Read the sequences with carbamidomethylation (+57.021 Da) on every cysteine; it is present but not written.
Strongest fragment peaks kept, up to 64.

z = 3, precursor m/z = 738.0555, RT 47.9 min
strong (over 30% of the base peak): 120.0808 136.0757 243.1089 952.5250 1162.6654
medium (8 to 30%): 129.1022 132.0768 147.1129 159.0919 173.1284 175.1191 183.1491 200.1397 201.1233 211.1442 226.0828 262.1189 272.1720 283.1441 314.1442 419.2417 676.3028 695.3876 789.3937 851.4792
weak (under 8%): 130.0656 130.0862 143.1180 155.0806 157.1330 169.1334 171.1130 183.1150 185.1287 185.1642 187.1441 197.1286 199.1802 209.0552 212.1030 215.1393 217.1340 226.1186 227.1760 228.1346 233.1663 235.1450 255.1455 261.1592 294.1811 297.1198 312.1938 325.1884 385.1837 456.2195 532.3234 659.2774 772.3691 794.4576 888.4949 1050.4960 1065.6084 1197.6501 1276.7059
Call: NQAAAGYLFNPLTGVYLFPR, probability 99%
Formula: C105H154N26O27
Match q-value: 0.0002
Observed mass: 2211.145 Da
Order not shown by the fragments: N1-Q2, G6-Y7
What each peak is:
y1	175.1191
y2	272.1720
y3	419.2417
y4	532.3234
y5	695.3876
y6	794.4576
y7	851.4792
y8	952.5250
y9	1065.6084
y10	1162.6654
y11	1276.7059
b2	243.1089
b3	314.1442
b4	385.1837
b5	456.2195
b7	676.3028
b8	789.3937
b10	1050.4960
y2-NH3	255.1455
b2-NH3	226.0828
b3-NH3	297.1198
b7-NH3	659.2774
b8-NH3	772.3691
internal PL-CO	183.1491
internal LT-CO	187.1441
internal LT-H2O	197.1286
internal PL	211.1442
internal NP	212.1030
internal LT	215.1393
internal LF-CO	233.1663
internal LF	261.1592
internal FN	262.1189
internal PLT-H2O	294.1811
internal PLT	312.1938
internal NPL	325.1884
imm F	120.0808
imm Y	136.0757

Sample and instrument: The digesting enzyme was trypsin. Spectra were acquired by HCD fragmentation; the instrument was Q Exactive HF.